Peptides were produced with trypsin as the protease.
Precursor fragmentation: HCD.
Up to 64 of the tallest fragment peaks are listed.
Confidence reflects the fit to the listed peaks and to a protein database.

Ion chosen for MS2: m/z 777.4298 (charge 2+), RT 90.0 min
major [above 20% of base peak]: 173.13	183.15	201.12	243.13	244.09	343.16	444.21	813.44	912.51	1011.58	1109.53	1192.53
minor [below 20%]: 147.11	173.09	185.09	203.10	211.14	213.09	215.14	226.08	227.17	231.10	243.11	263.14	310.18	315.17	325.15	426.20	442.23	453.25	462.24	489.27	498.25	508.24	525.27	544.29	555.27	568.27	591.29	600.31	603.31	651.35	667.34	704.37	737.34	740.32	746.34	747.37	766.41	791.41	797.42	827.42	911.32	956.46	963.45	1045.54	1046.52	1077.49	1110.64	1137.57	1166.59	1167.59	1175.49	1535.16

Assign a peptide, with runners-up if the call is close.
1. TVNEVVVPINQDVK - 0.99

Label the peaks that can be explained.
147.11  y1+
173.13  a2+
201.12  b2+
315.17  b3+
343.16  internal VNE
426.20  b4-H2O+
442.23  internal VNEV
444.21  b4+
453.25  internal PINQ
489.27  y4+
525.27  b5-H2O+
568.27  internal PINQD
603.31  y5+
667.34  internal PINQDV
813.44  y7+
912.51  y8+
1011.58  y9+
1110.64  y10+
Further peaks fit a co-eluting peptide: EAYDNGDSIEWTR [z=2] - y3+ 462.24, y4+ 591.29, y5+ 704.37, y6+ 791.41, y8+ 963.45, y9+ 1077.49